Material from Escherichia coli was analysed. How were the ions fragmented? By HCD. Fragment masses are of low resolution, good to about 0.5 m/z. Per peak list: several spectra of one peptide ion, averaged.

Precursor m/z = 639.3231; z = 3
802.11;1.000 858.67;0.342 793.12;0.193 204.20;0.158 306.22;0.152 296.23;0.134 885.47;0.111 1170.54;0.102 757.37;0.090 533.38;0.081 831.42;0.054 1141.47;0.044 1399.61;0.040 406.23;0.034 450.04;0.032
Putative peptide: VTIPAHQVNAEFFEEGK
Match probability: 0.90
Could also be: -
PTMs: none | Theoretical neutral mass: 1914.9476 Da | Explained intensity: 68%
Fragment matches: 204.20 y2; 296.23 b3-H2O; 802.11 y14++; 858.67 y15++; 885.47 y7 or b16++